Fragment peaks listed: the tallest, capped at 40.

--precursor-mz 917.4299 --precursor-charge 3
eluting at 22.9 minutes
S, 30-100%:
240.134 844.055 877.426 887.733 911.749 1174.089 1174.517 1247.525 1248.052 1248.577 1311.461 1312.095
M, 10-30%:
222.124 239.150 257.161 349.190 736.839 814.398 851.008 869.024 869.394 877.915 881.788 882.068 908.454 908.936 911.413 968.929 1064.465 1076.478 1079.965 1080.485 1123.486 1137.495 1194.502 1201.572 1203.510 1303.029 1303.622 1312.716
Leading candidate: KQFTSSTSYNRGDSTFESKSYKMA
Reliability: uncertain, 60%
Alternative assignments: another sequence or form (uncertain, 40%)
Matched peaks: 239.150 is b2-H2O, 240.134 is b2-NH3, 257.161 is b2, 349.190 is y3, 736.839 is b13++, 814.398 is y7, 911.413 is precursor-H2O+++, 911.749 is precursor-NH3+++, 968.929 is b17++, 1123.486 is y20++, 1201.572 is b21++

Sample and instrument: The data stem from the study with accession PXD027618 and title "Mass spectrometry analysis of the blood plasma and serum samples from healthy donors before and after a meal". The biological source of the sample is Homo sapiens. Sample conditions: material: blood serum; clinical group: healthy; extract: endogenous peptides (below 10 kDa ultrafiltrate, C18 desalted). Peptides analyzed as is, no protease digest. MS/MS acquired on Q Exactive HF.